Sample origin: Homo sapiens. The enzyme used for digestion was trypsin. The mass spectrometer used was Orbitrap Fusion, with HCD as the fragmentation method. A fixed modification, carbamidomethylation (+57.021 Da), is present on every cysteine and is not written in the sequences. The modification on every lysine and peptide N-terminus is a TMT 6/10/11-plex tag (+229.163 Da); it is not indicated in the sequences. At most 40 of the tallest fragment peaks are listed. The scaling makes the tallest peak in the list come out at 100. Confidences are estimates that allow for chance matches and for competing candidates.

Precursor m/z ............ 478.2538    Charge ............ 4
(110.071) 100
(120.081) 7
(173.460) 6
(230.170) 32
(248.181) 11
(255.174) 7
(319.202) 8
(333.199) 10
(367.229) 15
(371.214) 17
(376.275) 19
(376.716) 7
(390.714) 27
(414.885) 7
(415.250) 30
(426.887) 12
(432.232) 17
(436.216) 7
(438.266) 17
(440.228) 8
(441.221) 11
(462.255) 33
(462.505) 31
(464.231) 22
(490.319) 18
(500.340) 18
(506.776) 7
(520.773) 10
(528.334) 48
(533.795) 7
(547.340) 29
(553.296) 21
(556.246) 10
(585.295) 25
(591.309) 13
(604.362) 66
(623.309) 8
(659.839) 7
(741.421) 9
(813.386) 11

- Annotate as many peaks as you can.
  y1+ +K 376.275, y2+ +N 490.319, y3+ +G 547.340, y4+ +G 604.362, y5+ +H 741.421, y5++ 371.214, y9++ 623.309, b2+ +QG 415.250, b3+ +I 528.334, b4++ +H 333.199, b5++ +D 390.714, b6++ +M[Oxidation] 464.231, b7++ +L 520.773, b8++ +E 585.295, b9+++ +H 436.216, y9-CH4SO++ 591.309, a3+ 500.340, prec-CH4SO++++ 462.255, immonium H 110.071, intact tag 230.170, prec-CH4SO++++ 13C 462.505

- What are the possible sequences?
  QGIHDM[Oxidation]LEHGGNK
Conf.: 99%
Other possibilities: none in contention

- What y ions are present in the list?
  y1, y2, y3, y4, y5 and y9.

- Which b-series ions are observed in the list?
  b2, b3, b4, b5, b6, b7, b8 and b9.

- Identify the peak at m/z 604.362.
  Ion: y4+. m/z: 604.362. Corresponds to the last 4 residues (GGNK), charge 1+.

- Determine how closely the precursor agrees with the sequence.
  Error -1.1 ppm vs. calculated m/z 478.2543.